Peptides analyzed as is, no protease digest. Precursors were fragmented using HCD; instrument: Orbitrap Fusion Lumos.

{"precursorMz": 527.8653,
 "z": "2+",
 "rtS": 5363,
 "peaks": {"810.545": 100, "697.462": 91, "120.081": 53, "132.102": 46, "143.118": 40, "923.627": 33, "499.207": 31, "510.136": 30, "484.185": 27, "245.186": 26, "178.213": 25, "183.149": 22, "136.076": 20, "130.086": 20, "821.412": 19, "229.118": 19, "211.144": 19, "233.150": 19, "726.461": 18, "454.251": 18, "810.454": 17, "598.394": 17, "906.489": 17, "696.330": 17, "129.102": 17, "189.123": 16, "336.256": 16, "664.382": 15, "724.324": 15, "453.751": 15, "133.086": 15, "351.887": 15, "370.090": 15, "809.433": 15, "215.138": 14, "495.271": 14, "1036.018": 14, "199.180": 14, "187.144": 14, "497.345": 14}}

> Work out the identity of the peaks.
132.102 is y1; 245.186 is y2; 497.345 is b5; 598.394 is b6; 697.462 is b7; 810.545 is b8; 923.627 is b9

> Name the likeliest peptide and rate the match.
KLLAATVLLL 0.99

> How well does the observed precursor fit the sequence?
The error is -0.1 ppm, given a calculated m/z of 527.8654.

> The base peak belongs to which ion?
Identity of m/z 810.545: b8 - the first 8 residues (KLLAATVL), charge 1+.

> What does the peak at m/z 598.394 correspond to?
m/z 598.394 is labelled b6, which refers to the first 6 residues (KLLAAT), charge 1+.